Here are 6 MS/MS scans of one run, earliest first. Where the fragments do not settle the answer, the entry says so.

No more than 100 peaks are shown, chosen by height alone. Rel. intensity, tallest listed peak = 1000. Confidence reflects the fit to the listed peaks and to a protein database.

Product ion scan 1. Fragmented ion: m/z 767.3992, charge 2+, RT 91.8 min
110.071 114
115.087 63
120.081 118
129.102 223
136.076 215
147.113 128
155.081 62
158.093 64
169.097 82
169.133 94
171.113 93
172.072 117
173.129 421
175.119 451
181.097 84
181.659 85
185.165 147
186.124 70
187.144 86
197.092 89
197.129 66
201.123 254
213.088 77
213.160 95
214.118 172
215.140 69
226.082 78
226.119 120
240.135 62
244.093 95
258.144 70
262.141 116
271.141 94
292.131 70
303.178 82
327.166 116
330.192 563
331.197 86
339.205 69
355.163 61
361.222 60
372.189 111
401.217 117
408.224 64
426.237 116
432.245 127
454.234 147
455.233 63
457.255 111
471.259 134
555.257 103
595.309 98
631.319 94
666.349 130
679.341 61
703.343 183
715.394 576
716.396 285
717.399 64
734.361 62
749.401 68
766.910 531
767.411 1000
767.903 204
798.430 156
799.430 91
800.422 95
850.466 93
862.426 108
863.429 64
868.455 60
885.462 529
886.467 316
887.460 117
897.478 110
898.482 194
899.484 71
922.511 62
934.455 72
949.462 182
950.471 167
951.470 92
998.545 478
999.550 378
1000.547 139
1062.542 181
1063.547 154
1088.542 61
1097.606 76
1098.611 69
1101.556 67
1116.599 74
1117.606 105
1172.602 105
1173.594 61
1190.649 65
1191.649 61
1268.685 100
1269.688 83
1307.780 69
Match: SLGNVLSM[Oxidation]PAMLQR picked at isotope +1
Confidence: 98%
Residues the ladder does not order: S1-L2, P9-L12
Ions assigned: 175.119 y1, 303.178 y2, 715.394 y6, 862.426 y7, 949.462 y8, 1062.542 y9, 201.123 b2, 258.144 b3, 372.189 b4, 471.259 b5, 158.093 y1-NH3, 798.430 y7-CH4SO, 885.462 y8-CH4SO, 998.545 y9-CH4SO, 1268.685 y12-CH4SO, 240.135 b3-H2O, 355.163 b4-NH3, 454.234 b5-NH3, 173.129 a2, 271.141 internal GNV, 455.233 b5-NH3 13C, 716.396 y6 13C, 717.399 y6 13C2, 799.430 y7-CH4SO 13C, 863.429 y7 13C, 886.467 y8-CH4SO 13C, 950.471 y8 13C, 951.470 y8 13C2, 999.550 y9-CH4SO 13C, 1000.547 y9-CH4SO 13C2, 1063.547 y9 13C, 1269.688 y12-CH4SO 13C

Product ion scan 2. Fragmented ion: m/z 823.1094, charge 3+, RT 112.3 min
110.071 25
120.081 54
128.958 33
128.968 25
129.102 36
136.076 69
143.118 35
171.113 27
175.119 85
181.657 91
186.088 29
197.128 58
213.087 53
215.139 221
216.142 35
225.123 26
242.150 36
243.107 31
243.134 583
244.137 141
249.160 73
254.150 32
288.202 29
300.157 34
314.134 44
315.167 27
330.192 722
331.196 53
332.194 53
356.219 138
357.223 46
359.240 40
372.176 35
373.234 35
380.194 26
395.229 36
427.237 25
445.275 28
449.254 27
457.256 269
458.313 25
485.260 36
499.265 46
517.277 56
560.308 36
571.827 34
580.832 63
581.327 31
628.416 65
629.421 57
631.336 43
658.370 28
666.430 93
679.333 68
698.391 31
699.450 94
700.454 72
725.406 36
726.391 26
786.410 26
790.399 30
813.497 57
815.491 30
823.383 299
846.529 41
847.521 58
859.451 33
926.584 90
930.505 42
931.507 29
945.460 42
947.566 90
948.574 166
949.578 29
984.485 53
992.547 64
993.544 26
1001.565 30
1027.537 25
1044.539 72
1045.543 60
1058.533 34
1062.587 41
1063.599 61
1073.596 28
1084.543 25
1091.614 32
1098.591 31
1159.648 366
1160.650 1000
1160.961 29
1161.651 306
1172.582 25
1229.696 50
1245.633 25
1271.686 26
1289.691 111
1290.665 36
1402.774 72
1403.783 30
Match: YIPLHTPAVVMSINADLADINAK picked at isotope +1
Confidence: 85%
Not ruled out: something else - 15%
Residues the ladder does not order: Y1-T6, P7-V9, M11-I13, D16-L17, N21-K23
Ions assigned: 332.194 y3, 445.275 y4, 560.308 y5, 631.336 y6, 859.451 y8, 930.505 y9, 1044.539 y10, 725.406 b6, 992.547 b9, 1091.614 b10, 129.102 y1-H2O, 315.167 y3-NH3, 679.333 y13-H2O^2+, 1073.596 b10-H2O, 249.160 a2, 110.071 imm(H), 136.076 imm(Y), 931.507 y9 13C, 993.544 b9 13C, 1045.543 y10 13C

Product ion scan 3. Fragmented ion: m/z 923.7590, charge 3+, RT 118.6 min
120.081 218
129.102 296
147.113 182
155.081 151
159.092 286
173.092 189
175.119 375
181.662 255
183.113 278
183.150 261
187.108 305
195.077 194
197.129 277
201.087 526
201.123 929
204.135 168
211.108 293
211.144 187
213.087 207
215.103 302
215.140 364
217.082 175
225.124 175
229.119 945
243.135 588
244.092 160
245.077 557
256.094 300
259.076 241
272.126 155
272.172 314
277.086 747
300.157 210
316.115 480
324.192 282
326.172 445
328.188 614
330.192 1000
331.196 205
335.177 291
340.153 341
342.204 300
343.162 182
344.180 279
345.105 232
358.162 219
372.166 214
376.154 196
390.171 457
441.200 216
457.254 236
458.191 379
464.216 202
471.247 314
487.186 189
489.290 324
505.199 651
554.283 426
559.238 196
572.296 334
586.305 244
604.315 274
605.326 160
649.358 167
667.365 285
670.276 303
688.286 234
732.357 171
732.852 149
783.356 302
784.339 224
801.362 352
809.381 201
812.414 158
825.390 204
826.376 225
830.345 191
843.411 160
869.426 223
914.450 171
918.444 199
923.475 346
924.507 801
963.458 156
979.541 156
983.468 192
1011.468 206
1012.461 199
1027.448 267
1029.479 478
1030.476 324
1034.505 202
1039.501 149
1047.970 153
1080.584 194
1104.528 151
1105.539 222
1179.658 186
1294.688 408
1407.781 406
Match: WANATADLLEAEADQAAAM[Oxidation]MTLEMGK picked at isotope +1
Confidence: 70%
Not ruled out: WANATADLLEAEADQAAAMM[Oxidation]TLEMGK picked at isotope +1 - 20%
The fragments leave the site open.
Ions assigned (best match): 147.113 y1, 204.135 y2, 335.177 y3, 464.216 y4, 809.381 y7, 1027.448 y9, 372.166 b3, 843.411 b8, 129.102 y1-H2O, 187.108 y2-NH3, 963.458 y9-CH4SO, 1034.505 y10-CH4SO, 1105.539 y11-CH4SO, 1011.468 y19-NH3^2+, 825.390 b8-H2O, 826.376 b8-NH3, 159.092 imm(W)

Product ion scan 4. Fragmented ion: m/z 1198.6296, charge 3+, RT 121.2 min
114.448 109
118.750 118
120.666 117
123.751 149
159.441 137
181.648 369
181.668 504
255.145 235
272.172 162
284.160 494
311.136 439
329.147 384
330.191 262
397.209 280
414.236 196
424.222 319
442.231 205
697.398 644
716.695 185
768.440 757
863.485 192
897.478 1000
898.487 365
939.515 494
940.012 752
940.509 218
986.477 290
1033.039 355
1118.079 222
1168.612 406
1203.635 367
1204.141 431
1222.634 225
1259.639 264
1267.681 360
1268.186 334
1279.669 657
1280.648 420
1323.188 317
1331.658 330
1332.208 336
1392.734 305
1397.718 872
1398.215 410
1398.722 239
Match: SASTLLNLMQQATAVADRTEVLGPIDEAPVSAAPR picked at isotope +1
Confidence: 85%
Not ruled out: something else - 15%
Residues the ladder does not order: S1-Q10, A12-D17, R18-V21, P24-D26, P29-A33, P34-R35
Ions assigned: 272.172 y2, 697.398 y7, 768.440 y8, 897.478 y9, 1222.634 y12, 1279.669 y13, 1392.734 y14, 939.515 y18^2+, 1203.635 y24^2+, 1267.681 y25^2+, 255.145 y2-NH3, 1323.188 y26-NH3^2+, 329.147 b4-H2O, 442.231 b5-H2O, 284.160 internal PVS, 397.209 internal EAPV, 898.487 y9 13C, 940.012 y18^2+ 13C, 940.509 y18^2+ 13C2, 1204.141 y24^2+ 13C, 1268.186 y25^2+ 13C

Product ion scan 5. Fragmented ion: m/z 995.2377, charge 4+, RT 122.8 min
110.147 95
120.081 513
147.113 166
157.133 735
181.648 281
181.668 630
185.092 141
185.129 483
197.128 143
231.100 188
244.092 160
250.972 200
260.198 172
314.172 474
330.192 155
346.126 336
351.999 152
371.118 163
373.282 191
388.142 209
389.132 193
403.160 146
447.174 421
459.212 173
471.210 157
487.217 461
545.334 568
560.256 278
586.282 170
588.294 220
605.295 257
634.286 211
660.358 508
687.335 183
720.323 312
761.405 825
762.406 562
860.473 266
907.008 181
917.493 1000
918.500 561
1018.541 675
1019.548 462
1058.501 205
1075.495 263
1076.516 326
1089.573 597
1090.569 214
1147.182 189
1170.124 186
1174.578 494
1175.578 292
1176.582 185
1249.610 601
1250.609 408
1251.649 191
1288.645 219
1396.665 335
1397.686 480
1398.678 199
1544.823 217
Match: ALEAGYDLNQVLTTEDLVSGENVFFC[Carbamidomethyl]ATGVTDGDLLK picked at isotope +3
Confidence: 90%
Not ruled out: ALEAGYDLNQVLTTEDLVSGEN[Deamidated]VFFC[Carbamidomethyl]ATGVTDGDLLK picked at isotope +2 - 10%
The 1 Da shift has two readings: isotope or deamidation.
Residues the ladder does not order: A1-L2, A4-Y6, L8-Q10, L12-F24, G33-D34
Ions assigned (best match): 147.113 y1, 260.198 y2, 373.282 y3, 545.334 y5, 660.358 y6, 761.405 y7, 860.473 y8, 917.493 y9, 1018.541 y10, 1089.573 y11, 1249.610 y12, 1396.665 y13, 185.129 b2, 314.172 b3, 605.295 b6, 720.323 b7, 1075.495 b10, 1174.578 b11, 157.133 a2, 231.100 internal TE, 244.092 internal EN, 346.126 internal TED, 389.132 internal TDGD, 447.174 internal TTED, 459.212 internal TEDL, 120.081 imm(F), 762.406 y7 13C, 918.500 y9 13C, 1019.548 y10 13C, 1090.569 y11 13C, 1175.578 b11 13C, 1176.582 b11 13C2, 1250.609 y12 13C

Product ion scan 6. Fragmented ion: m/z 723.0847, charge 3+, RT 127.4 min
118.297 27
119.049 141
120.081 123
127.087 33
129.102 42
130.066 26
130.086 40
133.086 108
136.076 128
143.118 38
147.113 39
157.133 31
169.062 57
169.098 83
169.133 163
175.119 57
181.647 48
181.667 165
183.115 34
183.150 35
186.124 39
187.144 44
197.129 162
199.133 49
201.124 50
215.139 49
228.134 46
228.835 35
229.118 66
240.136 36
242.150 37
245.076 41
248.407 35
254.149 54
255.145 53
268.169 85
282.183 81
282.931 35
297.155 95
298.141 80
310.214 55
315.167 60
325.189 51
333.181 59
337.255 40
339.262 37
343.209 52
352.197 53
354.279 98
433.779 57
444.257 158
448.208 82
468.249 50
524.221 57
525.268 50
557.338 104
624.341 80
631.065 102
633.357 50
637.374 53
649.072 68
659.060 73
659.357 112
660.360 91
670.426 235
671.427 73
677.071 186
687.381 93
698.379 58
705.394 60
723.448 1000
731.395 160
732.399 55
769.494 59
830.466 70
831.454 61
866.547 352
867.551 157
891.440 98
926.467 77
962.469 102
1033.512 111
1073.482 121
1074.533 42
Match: GFPLGPGYLLDGLPVILTAPR picked at isotope +1
Confidence: 90%
Residues the ladder does not order: G1-L13, A19-P20
Ions assigned: 175.119 y1, 343.209 y3, 444.257 y4, 557.338 y5, 670.426 y6, 769.494 y7, 866.547 y8, 433.779 y8^2+, 255.145 y2-NH3, 310.214 internal LPV, 325.189 internal LGPG, 120.081 imm(F), 136.076 imm(Y), 671.427 y6 13C, 867.551 y8 13C

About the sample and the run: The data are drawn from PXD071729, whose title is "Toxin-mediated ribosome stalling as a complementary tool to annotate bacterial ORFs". In terms of species, the sample is from Mycobacterium tuberculosis H37Rv. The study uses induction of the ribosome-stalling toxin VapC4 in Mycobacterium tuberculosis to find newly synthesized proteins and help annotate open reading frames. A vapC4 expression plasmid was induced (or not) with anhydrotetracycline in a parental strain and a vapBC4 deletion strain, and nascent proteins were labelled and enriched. Digestion was done with trypsin. Acquisition was done on Orbitrap Eclipse.